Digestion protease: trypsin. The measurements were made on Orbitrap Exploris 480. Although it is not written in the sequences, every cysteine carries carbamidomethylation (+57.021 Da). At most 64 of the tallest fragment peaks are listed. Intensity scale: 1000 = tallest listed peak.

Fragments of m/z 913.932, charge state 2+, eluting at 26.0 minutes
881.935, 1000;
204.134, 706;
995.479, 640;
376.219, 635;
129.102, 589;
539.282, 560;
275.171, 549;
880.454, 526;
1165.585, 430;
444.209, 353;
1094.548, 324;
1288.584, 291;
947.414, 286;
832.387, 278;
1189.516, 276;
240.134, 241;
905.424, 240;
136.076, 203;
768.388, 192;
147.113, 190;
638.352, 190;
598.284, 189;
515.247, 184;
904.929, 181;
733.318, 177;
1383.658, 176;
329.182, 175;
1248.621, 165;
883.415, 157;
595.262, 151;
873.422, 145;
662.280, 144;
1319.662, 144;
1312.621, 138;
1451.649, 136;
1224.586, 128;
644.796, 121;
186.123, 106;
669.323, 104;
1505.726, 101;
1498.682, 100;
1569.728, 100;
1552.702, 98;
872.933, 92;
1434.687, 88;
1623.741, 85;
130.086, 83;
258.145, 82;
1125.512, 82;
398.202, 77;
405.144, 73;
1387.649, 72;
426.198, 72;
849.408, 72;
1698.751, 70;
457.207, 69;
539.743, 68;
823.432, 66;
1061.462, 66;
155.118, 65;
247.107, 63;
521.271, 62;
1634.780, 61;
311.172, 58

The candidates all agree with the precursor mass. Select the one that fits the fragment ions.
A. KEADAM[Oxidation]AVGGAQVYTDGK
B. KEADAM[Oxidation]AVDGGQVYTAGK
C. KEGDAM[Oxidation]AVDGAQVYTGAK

Best fit: B
The number of matched b and y ions is 18 for A, 32 for B and 15 for C.

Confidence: 99%
Explained peaks: 881.935 is parent-CH4SO++, 204.134 is y2, 995.479 is y10, 376.219 is y4, 129.102 is y1-H2O, 539.282 is y5, 275.171 is y3, 880.454 is y9, 1165.585 is y12, 444.209 is b4, 1094.548 is y11, 1288.584 is b13, 947.414 is b9, 832.387 is b8, 1189.516 is b12, 240.134 is b2-H2O, 905.424 is parent-NH3++, 136.076 is imm(Y), 768.388 is b8-CH4SO, 147.113 is y1, 638.352 is y6, 598.284 is b6-CH4SO, 515.247 is b5, 904.929 is parent-H2O++, 733.318 is b7, 1383.658 is y14, 329.182 is b3, 1248.621 is y13-CH4SO, 883.415 is b9-CH4SO, 595.262 is b12++, 662.280 is b6, 1319.662 is y14-CH4SO, 1312.621 is y13, 1451.649 is b14, 1224.586 is b13-CH4SO, 644.796 is b13++, 186.123 is y2-H2O, 669.323 is b7-CH4SO, 1505.726 is y16-CH4SO, 1498.682 is y15, 1569.728 is y16, 1552.702 is b15, 1434.687 is y15-CH4SO, 1623.741 is b16, 130.086 is y1-NH3, 258.145 is b2, 1125.512 is b12-CH4SO, 405.144 is int ADAM[Oxidation], 1387.649 is b14-CH4SO, 426.198 is b4-H2O, 1698.751 is y17, 823.432 is y8, 1061.462 is b11, 521.271 is y5-H2O, 311.172 is b3-H2O